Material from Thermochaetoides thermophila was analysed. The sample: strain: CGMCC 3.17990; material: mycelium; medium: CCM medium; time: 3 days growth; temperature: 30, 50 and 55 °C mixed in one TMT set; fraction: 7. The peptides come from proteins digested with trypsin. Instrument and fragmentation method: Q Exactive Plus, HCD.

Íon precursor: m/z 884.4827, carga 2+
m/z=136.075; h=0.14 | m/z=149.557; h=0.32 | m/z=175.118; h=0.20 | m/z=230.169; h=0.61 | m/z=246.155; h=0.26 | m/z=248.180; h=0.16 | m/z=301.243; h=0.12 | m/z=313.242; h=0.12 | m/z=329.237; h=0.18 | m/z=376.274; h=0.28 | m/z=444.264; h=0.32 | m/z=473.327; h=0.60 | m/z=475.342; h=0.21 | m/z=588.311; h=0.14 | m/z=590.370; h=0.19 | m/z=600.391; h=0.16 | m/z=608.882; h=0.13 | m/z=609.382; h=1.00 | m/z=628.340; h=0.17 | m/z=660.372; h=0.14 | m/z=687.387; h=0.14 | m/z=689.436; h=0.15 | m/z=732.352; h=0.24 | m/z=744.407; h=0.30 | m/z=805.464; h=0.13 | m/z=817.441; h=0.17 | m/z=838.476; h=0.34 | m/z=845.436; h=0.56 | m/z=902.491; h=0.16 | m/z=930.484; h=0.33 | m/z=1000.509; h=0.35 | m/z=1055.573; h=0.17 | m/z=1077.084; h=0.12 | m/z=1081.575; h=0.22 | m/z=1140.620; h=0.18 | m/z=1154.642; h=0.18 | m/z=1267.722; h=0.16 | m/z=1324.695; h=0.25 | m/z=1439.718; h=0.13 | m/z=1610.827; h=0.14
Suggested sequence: [+229.1629]-VDGSVGWPLPGVEAR, very strong
Molecular formula: C77[13C]4H127N20[15N]O23
Calculated monoisotopic mass: 1766.9518 Da
Error: -0.6 ppm
Share of listed intensity explained: 41%
Bonds covered: 9 of 14
Taxon: Chaetomium thermophilum
Measured neutral mass: 1766.951 Da
Stretches of unproven order: G3-S4, P8-L9, P10-E13
Assignments:
| m/z | ion |
|---|---|
| 175.12 | y1 |
| 230.17 | tag ion |
| 246.16 | y2 |
| 301.24 | a1 |
| 329.24 | b1 |
| 444.26 | b2 |
| 588.31 | b4 |
| 628.34 | y6 |
| 687.39 | b5 |
| 744.41 | b6 |
| 838.48 | y8 |
| 902.49 | a7 |
| 930.48 | b7 |
| 1081.58 | y10 |
| 1140.62 | b9 |
| 1324.70 | y13 |
| 1439.72 | y14 |